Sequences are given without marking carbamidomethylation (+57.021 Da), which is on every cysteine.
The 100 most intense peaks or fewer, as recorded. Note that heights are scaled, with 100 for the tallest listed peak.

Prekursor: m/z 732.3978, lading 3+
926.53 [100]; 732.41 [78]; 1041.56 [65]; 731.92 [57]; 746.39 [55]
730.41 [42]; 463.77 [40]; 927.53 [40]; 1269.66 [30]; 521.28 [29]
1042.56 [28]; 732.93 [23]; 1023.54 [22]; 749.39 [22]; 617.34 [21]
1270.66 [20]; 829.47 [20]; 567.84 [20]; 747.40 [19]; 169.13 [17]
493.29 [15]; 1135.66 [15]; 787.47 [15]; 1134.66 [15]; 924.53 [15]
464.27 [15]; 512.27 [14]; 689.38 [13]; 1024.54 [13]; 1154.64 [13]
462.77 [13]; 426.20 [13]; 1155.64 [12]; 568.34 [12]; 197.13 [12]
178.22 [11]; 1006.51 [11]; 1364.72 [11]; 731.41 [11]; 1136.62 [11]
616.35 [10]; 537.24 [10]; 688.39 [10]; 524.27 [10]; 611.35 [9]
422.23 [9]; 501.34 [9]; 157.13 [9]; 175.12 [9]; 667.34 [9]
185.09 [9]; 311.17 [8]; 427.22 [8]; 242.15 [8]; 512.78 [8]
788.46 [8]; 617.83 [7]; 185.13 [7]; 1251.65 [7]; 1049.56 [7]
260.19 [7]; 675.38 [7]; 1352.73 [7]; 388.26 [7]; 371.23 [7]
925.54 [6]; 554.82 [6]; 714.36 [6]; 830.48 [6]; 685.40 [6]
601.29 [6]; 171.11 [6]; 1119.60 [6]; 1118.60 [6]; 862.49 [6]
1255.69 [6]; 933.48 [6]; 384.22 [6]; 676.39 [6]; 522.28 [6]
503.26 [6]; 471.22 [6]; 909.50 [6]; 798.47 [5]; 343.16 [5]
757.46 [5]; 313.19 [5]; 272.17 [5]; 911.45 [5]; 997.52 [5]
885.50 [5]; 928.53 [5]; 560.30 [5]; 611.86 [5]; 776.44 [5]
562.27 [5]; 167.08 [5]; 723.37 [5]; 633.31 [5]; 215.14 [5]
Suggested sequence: LAQAHPAGPPTLDPVNDLQLK
Assignment confidence: very high, 99%
Lower-ranked matches: none found
Mods: none
Monoisotopic mass: 2194.1746 Da
Precursor error: -1.4 ppm
Explained intensity: 61%
Cleavages seen: 16 of 20
Protein: Superkiller complex protein 2 (SKIC2, Q15477)
Observed mass: 2194.172 Da
Fragment assignments: 260.19 -> y2+; 388.26 -> y3+; 501.34 -> y4+; 730.41 -> y6+; 829.47 -> y7+; 926.53 -> y8+; 463.77 -> y8++; 1255.69 -> y11+; 1352.73 -> y12+; 185.13 -> b2+; 313.19 -> b3+; 384.22 -> b4+; 521.28 -> b5+; 689.38 -> b7+; 746.39 -> b8+; 422.23 -> b9++; 1041.56 -> b11+; 1154.64 -> b12+; 1269.66 -> b13+; 371.23 -> y3-NH3+; 909.50 -> y8-NH3+; 933.48 -> y18-NH3++; 997.52 -> y19-NH3++; 503.26 -> b5-H2O+; 1023.54 -> b11-H2O+; 512.27 -> b11-H2O++; 1136.62 -> b12-H2O+; 1251.65 -> b13-H2O+; 157.13 -> a2+; 493.29 -> a5+; 169.13 -> int(PV-CO); 197.13 -> int(PV); 215.14 -> int(TL); 242.15 -> int(LQ); 311.17 -> int(PVN); 343.16 -> int(NDL); 426.20 -> int(DPVN); 427.22 -> int(PTLD); 471.22 -> int(NDLQ); 524.27 -> int(PPTLD); 667.34 -> int(PVNDLQ); 464.27 -> y8++ iso1; 512.78 -> b11-H2O++ iso1; 522.28 -> b5+ iso1; 731.41 -> y6+ iso1; 747.40 -> b8+ iso1; 830.48 -> y7+ iso1; 927.53 -> y8+ iso1; 1024.54 -> b11-H2O+ iso1; 1042.56 -> b11+ iso1; 1155.64 -> b12+ iso1; 1270.66 -> b13+ iso1

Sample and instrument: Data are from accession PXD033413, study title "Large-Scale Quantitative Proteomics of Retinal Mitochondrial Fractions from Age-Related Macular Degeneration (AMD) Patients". Organism(s): Homo sapiens. RPE pellets freeze/thawed, differential centrifugation to organelle-enriched fraction; surfactant cocktail extraction, precipitation, on-pellet tryptic digestion; nano-LC (65 cm C18, 180 min) Orbitrap Fusion Lumos DDA, HCD, 240k MS1 (IonStar label-free). Protease: trypsin. Data were collected on Orbitrap Fusion Lumos.